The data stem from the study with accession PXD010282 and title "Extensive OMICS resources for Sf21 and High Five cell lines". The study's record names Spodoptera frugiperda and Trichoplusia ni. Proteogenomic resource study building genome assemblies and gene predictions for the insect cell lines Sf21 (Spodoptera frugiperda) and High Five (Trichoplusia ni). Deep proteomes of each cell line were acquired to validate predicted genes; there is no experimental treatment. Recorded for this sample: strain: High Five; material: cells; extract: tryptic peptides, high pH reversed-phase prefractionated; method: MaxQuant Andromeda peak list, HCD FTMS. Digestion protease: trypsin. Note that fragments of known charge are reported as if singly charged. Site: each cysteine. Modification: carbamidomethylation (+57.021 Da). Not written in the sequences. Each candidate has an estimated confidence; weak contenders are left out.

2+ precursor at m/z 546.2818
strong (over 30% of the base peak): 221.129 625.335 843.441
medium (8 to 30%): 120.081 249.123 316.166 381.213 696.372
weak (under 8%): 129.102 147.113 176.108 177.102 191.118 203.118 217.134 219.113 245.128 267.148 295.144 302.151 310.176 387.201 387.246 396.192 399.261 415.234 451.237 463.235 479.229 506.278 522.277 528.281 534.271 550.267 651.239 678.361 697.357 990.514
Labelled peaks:
120.08,imm F
129.10,y1-18
147.11,y1
191.12,FA-28 internal
217.13,PF-28 internal
219.11,FA internal
221.13,a2
245.13,PF internal
249.12,b2
267.15,FF-28 internal
295.14,FF internal
310.18,y2
316.17,FAP internal
381.21,y3
387.20,APFA internal
396.19,b3
463.24,FFAP internal
479.23,PFAY internal
528.28,y4
625.34,y5
696.37,y6
843.44,y7
990.51,y8
Peptide: TFFAPFAYK, 0.99
Chemical formula: C57H74N10O12 | Mass error: +0.3 ppm | Share of listed intensity explained: 89% | Observed mass: 1090.549 Da | Stretches of unproven order: none